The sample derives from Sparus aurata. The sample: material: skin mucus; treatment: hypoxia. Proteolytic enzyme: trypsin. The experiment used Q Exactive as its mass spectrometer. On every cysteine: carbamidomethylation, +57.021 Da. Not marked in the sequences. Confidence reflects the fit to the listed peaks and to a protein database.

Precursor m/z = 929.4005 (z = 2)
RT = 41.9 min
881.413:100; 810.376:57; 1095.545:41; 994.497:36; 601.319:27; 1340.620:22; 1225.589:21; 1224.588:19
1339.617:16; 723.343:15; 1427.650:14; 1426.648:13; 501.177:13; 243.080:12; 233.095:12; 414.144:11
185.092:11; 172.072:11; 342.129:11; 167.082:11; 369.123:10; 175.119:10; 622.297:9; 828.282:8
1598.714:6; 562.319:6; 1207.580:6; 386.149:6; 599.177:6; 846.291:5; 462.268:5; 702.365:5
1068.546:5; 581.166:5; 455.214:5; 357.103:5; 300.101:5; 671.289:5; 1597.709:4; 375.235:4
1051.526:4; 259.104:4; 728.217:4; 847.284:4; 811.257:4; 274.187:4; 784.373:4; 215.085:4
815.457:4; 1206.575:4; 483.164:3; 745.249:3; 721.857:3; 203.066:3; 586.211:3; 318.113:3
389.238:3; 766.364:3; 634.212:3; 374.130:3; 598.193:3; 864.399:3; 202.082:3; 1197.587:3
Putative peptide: EMGNSDETIASTCSTVR
Probability: 0.99
Elemental formula: C71H120N22O32S2
Monoisotopic mass: 1856.7880 Da
Error: -0.9 ppm
Backbone bonds with an ion: 15 of 16
From protein: Plakophilin 1 (PKP1, A0A671YI06)
Neutral mass: 1856.786 Da
Order not shown by the fragments: E1-M2
Peak labels: y1 +R = 175.119 | y2 +V = 274.187 | y3 +T = 375.235 | y4 +S = 462.268 | y5 +C = 622.297 | y6 +T = 723.343 | y7 +S = 810.376 | y8 +A = 881.413 | y9 +I = 994.497 | y10 +T = 1095.545 | y11 +E = 1224.588 | y12 +D = 1339.617 | y13 +S = 1426.648 | y15 +GN = 1597.709 | b3 +EMG = 318.113 | b6 +NSD = 634.212 | y11-18 = 1206.575 | b2-18 = 243.080 | b3-18 = 300.101 | b4-18 = 414.144 | b5-18 = 501.177 | b7-18 = 745.249 | b8-18 = 846.291 | b8-17 = 847.284 | a2 = 233.095 | int GN = 172.072 | int NS = 202.082 | int SD = 203.066 | int GNS = 259.104 | int GNSD = 374.130 | y11+i = 1225.589 | y12+i = 1340.620 | y13+i = 1427.650 | y15+i = 1598.714